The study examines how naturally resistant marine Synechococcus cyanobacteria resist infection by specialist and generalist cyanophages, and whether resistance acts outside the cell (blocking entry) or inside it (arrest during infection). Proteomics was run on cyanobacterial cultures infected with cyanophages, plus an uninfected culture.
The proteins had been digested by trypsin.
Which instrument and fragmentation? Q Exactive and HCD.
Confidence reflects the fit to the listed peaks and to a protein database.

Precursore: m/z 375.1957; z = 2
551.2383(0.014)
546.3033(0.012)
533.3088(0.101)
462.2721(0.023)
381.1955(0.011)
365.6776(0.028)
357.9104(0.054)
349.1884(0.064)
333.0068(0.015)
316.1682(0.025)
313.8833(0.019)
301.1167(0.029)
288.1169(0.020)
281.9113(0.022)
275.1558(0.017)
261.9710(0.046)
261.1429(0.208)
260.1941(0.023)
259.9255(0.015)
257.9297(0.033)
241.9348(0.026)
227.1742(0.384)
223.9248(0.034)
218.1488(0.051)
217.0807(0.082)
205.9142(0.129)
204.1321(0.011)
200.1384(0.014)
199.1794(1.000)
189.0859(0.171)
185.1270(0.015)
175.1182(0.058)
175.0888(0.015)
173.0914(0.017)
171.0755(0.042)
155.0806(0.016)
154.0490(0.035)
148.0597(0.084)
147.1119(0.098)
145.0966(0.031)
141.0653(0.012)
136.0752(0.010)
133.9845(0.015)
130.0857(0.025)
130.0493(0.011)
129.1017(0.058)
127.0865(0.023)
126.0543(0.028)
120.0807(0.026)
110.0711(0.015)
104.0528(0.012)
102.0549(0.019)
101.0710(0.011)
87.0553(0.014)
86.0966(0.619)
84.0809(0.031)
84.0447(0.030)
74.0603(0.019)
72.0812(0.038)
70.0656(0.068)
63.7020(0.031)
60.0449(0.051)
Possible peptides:
1) SEAIMAK: 99%
Modified residues: none
Chemical formula: C31H56N8O11S
Calculated monoisotopic mass: 748.3789 Da
Matched intensity: 35%
Backbone bonds with an ion: 5 of 6
Order not fixed by the main ion series: S1-E2
Peaks accounted for:
ion	m/z
a1	60.04
imm(E-18)	84.04
imm(K-17)	84.08
imm(L/I)	86.10
imm(E)	102.05
imm(M)	104.05
y1-18	129.10
y1-17	130.09
y1	147.11
a2	189.09
y2-18	200.14
b2	217.08
y2	218.15
b3	288.12
int. AIM	316.17
y3	349.19
y4	462.27
y5	533.31